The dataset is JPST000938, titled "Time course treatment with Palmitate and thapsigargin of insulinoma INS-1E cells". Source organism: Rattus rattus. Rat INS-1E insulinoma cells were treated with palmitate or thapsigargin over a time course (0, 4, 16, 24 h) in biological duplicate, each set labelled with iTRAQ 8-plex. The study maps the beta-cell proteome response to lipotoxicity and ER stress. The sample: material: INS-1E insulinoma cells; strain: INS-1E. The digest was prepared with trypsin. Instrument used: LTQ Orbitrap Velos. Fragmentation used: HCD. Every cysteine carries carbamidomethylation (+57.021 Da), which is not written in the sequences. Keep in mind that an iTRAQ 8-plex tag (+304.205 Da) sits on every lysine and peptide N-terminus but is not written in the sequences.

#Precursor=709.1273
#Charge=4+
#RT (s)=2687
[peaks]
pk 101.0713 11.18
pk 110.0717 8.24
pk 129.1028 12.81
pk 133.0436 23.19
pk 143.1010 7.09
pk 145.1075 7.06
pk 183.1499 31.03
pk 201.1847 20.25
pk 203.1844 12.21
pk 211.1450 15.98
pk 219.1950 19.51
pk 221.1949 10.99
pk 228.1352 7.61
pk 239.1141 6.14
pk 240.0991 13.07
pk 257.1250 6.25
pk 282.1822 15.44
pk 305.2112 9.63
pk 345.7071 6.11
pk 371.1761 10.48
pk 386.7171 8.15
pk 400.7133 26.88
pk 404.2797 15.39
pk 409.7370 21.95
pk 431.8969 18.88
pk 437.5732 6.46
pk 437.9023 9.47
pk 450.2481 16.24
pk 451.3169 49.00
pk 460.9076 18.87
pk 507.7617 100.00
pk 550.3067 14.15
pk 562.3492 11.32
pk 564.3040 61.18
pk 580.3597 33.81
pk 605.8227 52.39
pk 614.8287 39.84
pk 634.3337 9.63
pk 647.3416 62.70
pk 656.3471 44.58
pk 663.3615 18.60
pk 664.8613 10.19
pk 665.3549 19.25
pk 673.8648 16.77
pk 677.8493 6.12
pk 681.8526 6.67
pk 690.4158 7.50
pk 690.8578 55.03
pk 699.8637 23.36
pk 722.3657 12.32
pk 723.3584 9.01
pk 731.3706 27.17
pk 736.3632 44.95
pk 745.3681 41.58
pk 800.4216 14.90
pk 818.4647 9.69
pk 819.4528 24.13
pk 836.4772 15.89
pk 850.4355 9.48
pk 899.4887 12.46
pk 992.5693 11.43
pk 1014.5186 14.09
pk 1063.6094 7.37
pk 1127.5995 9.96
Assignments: 451.3169: y1, 580.3597: y2, 836.4772: y4, 992.5693: y6, 1063.6094: y7, 404.2797: b1, 663.3615: b4, 800.4216: b5, 400.7133: b5(2+), 899.4887: b6, 450.2481: b6(2+), 1014.5186: b7, 507.7617: b7(2+), 1127.5995: b8, 564.3040: b8(2+), 614.8287: b9(2+), 665.3549: b10(2+), 745.3681: b11(2+), 850.4355: b13(2+), 562.3492: y2-H2O, 690.4158: y3-H2O, 345.7071: y3-H2O(2+), 818.4647: y4-H2O, 819.4528: y4-NH3, 409.7370: y4-H2O(2+), 605.8227: b9-H2O(2+), 656.3471: b10-H2O(2+), 736.3632: b11-H2O(2+), 183.1499: PL-CO internal, 211.1450: PL internal, 228.1352: VQ internal, 257.1250: QQ internal, 282.1822: PLA internal, 371.1761: CPL internal, 101.0713: immonium Q, 110.0717: immonium H, 133.0436: immonium C(cam), 305.2112: whole tag
Best candidate: VSGDHVDLTTCPLAAGVQQEK - 0.99
Modified residues: only the fixed ones; Chemical formula: C107[13C]14H201N33[15N]2O40S; Calculated mass: 2832.4901 Da; Share of listed intensity explained: 67%; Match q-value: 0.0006; Measured neutral mass: 2832.480 Da